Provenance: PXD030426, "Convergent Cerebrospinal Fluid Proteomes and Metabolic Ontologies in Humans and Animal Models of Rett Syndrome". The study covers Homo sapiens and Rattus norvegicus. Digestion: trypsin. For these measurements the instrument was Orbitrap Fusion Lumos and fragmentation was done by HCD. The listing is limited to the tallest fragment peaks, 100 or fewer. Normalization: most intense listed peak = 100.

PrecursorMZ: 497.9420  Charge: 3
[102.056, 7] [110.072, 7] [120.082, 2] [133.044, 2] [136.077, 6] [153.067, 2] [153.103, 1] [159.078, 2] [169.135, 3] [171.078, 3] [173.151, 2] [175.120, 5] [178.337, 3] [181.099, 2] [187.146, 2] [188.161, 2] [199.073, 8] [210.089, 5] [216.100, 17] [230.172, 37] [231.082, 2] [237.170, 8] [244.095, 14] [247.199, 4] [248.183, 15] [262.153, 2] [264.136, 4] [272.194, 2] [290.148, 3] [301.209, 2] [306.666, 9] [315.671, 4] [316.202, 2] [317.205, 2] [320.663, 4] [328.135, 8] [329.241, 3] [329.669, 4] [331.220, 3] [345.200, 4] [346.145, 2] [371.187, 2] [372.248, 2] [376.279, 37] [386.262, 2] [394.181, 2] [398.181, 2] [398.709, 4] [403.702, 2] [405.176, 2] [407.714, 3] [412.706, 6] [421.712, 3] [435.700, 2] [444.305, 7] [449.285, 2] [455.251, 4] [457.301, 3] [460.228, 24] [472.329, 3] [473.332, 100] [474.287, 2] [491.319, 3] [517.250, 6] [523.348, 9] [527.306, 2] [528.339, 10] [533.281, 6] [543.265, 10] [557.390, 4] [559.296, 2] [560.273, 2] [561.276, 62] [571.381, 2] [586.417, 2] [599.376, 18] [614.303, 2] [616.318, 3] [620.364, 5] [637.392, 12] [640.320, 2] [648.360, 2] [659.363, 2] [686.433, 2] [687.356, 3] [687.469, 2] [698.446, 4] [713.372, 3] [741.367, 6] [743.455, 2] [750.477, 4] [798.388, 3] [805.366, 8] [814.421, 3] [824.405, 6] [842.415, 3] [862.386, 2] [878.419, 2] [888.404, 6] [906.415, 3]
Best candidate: [+229.1629]-DDTPM[+15.9949]TLPK[+229.1629]
Confidence in the match: firm
Other possibilities: none
Formula: C59[13C]8H112N12[15N]2O21S
Backbone bonds with an ion: 7 of 8
Observed mass: 1490.804 Da
Order taken from the database: P4-M5
Peaks accounted for:
376.279  y1 +K[+229.1629]
473.332  y2 +P
237.170  y2++
586.417  y3 +L
687.469  y4 +T
345.200  b1 +[+229.1629]-D
460.228  b2 +D
561.276  b3 +T
805.366  b5 +PM[+15.9949]
906.415  b6 +T
543.265  b3-H2O
640.320  b4-H2O
741.367  b5-CH4SO
842.415  b6-CH4SO
888.404  b6-H2O
317.205  a1
533.281  a3
878.419  a6
328.135  internal TPM[+15.9949]-H2O
346.145  internal TPM[+15.9949]
230.172  cleaved tag